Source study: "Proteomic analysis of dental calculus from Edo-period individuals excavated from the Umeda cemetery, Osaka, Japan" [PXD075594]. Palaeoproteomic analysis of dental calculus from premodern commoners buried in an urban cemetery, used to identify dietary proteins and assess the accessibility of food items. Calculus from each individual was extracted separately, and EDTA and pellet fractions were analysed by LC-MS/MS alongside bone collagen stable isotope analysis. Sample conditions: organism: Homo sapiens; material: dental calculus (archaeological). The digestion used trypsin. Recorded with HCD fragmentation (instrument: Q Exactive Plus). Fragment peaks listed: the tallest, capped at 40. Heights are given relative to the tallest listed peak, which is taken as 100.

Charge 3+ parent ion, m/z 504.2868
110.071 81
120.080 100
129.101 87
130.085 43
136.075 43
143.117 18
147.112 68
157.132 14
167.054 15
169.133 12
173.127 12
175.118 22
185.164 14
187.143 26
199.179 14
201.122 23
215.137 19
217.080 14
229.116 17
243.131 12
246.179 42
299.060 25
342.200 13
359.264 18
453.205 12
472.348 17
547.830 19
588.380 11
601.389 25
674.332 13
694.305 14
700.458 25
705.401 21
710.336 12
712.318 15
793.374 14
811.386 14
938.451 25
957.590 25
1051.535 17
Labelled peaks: 110.071 is immonium H, 129.101 is y1-H2O, 130.085 is y1-NH3, 147.112 is y1, 173.127 is int SL-CO, 201.122 is int SL, 215.137 is int EI-CO, 217.080 is b2, 229.116 is int VE, 243.131 is int EI, 246.179 is y2, 342.200 is int VEI, 359.264 is y3, 453.205 is int DSLH, 472.348 is y4, 547.830 is y10++, 601.389 is y5, 694.305 is b7-H2O, 700.458 is y6, 705.401 is y13++, 712.318 is b7, 793.374 is b8-H2O, 811.386 is b8, 957.590 is y9
Top candidate: TDSLHSAVVEIIVK, very high
Mods: none
Precursor error: -1.1 ppm
Backbone bonds with an ion: 11 of 13